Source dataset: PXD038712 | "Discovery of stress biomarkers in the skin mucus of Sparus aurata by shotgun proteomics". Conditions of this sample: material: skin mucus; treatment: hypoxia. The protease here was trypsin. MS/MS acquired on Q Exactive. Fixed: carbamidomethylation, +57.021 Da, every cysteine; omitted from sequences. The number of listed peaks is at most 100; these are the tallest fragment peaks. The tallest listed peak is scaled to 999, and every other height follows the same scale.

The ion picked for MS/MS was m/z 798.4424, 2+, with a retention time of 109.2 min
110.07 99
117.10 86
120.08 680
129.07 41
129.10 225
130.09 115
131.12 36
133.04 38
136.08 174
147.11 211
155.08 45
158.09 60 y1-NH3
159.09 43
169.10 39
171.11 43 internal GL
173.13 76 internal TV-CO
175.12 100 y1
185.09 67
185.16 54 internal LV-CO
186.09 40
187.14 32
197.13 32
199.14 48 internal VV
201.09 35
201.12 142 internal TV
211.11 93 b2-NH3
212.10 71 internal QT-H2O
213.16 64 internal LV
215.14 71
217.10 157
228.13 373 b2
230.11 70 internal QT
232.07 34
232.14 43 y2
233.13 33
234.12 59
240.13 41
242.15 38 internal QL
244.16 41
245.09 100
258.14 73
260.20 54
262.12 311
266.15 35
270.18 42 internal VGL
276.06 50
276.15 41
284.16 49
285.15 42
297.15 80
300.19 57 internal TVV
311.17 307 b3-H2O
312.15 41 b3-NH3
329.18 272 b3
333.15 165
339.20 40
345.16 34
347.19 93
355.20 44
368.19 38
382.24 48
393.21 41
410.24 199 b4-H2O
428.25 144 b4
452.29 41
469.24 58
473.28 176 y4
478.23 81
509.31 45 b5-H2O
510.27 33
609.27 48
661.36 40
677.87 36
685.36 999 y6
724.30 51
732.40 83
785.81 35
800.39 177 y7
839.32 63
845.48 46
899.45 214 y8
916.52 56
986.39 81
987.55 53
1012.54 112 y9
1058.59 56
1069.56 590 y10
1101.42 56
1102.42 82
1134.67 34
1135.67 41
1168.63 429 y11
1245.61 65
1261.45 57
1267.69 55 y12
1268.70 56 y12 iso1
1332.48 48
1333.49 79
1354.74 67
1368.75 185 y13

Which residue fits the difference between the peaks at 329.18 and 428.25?
The gap comes to 99.07. The residue that fits is valine (V), residue mass 99.07.

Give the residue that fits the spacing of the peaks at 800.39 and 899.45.
Subtraction gives 99.06, which matches the residue mass of valine (V) (99.07).

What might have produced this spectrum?
VQTVVGLVDPDQLGR [near certain, 99%]
Likely co-fragmented peptide: FNACDFDDMMAEK, charge 2, m/z 797.30; its peaks: 147.11: y1, 262.12: b2, 276.15: y2, 333.15: b3, 347.19: y3, 478.23: y4, 609.27: y5, 724.30: y6, 839.32: y7, 986.39: y8, 1101.42: y9, 1261.45: y10, 1332.48: y11